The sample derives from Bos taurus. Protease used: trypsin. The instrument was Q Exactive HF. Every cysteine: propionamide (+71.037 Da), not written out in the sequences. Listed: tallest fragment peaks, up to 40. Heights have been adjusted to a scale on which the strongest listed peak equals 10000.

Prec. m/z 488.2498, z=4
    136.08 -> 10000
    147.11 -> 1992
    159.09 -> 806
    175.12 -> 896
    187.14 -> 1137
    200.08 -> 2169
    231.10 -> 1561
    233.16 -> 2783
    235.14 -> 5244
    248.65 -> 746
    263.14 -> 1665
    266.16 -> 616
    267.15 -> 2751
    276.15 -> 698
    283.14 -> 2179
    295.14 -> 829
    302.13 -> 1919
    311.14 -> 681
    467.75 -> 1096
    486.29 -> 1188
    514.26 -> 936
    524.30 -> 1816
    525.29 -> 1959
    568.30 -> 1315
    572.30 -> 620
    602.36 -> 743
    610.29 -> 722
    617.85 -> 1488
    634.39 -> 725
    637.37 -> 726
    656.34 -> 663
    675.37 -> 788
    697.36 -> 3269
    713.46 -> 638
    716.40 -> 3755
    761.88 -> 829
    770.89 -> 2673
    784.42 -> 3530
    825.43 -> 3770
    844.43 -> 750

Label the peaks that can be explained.
147.11: y1
276.15: y2
486.29: y4
784.42: y7
525.29: y9²⁺
697.36: y12²⁺
770.89: y13²⁺
514.26: y13³⁺
844.43: y14²⁺
263.14: b2
761.88: y13-H2O²⁺
235.14: a2
266.16: internal HK
267.15: internal FF-CO
283.14: internal YF-CO
295.14: internal FF
311.14: internal YF
136.08: Imm-Y

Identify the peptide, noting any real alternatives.
1) VYFFTQDHKPSNPLEK (0.99)